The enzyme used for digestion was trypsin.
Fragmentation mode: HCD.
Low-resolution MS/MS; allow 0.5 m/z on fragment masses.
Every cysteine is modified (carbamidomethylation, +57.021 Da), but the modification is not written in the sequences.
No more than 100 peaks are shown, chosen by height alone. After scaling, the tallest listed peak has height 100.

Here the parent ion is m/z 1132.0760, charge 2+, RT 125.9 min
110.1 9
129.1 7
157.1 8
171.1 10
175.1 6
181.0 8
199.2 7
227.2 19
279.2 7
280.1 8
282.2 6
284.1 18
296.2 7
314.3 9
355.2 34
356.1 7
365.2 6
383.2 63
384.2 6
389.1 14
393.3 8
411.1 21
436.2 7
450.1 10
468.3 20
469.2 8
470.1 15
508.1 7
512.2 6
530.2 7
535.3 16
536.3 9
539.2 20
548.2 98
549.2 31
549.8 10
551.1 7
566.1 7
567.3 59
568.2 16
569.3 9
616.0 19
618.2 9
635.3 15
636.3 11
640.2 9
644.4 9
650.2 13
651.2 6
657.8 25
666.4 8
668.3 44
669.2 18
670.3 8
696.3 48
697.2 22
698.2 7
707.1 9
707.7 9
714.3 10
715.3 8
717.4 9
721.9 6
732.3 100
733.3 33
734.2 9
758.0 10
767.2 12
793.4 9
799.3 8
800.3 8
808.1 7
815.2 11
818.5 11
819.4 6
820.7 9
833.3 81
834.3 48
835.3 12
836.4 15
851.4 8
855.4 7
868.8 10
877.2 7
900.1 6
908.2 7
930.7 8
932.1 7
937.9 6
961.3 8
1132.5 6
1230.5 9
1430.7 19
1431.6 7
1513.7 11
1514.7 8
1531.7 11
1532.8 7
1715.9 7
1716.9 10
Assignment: VDALHCPPAAVVTVTPSPEGVF (confidence 0.99)
Chemical formula: C102H159N25O31S
Bonds covered: 9 of 21
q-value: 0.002
Neutral mass: 2262.137 Da
Peaks accounted for: 548.2 -> y5 | 635.3 -> y6 | 732.3 -> y7 | 833.3 -> y8 | 696.3 -> b6 | 793.4 -> b7 | 961.3 -> b9 | 1230.5 -> b12 | 616.0 -> b12++ | 666.4 -> b13++ | 1430.7 -> b14 | 1531.7 -> b15 | 1715.9 -> b17 | 530.2 -> y5-H2O | 618.2 -> y6-NH3 | 714.3 -> y7-H2O | 1513.7 -> b15-H2O | 668.3 -> a6 | 815.2 -> y8-H2O or b16++ | 110.1 -> Imm-H | 549.2 -> y5 iso1 | 697.2 -> b6 iso1 | 733.3 -> y7 iso1 | 834.3 -> y8 iso1 | 1431.6 -> b14 iso1 | 1514.7 -> b15-H2O iso1 | 1532.8 -> b15 iso1